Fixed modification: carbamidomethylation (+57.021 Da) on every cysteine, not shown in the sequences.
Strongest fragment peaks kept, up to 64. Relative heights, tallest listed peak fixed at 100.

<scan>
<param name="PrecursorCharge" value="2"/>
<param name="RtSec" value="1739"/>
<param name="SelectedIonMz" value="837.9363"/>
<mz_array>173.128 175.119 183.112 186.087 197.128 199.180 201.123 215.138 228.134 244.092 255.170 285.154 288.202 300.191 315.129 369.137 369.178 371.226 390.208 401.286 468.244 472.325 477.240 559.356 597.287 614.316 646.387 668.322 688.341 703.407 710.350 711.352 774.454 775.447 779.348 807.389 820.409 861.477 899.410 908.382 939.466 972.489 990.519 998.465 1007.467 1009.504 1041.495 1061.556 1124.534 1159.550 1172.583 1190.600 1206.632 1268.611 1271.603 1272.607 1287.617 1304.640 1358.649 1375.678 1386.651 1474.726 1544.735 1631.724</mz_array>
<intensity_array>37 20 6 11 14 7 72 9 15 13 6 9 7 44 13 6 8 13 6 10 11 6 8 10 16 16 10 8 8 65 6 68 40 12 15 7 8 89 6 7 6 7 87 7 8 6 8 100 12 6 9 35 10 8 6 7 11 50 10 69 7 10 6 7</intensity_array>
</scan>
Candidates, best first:
#1 SLVANEAESAGSSALLR [99%]
Modified residues: none | Error: -0.2 ppm | Intensity explained: 70% | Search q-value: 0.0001 | Measured neutral mass: 1673.858 Da
What each peak is: 175.119 -> y1, 288.202 -> y2, 401.286 -> y3, 472.325 -> y4, 559.356 -> y5, 646.387 -> y6, 703.407 -> y7, 861.477 -> y9, 990.519 -> y10, 1061.556 -> y11, 1190.600 -> y12, 1304.640 -> y13, 1375.678 -> y14, 688.341 -> y14(2+), 201.123 -> b2, 300.191 -> b3, 371.226 -> b4, 614.316 -> b6, 1172.583 -> y12-H2O, 1287.617 -> y13-NH3, 1358.649 -> y14-NH3, 183.112 -> b2-H2O, 468.244 -> b5-NH3, 597.287 -> b6-NH3, 668.322 -> b7-NH3, 173.128 -> a2, 186.087 -> AN internal, 244.092 -> NE internal, 285.154 -> VAN internal, 315.129 -> ANE internal

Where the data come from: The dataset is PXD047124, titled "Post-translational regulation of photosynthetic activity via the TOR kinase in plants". The biological source of the sample is Nicotiana benthamiana. Recorded for this sample: material: leaf; treatment: biotin labelling; extract: streptavidin enrichment of biotinylated proteins. For digestion, trypsin was used. These are HCD spectra acquired on Q Exactive.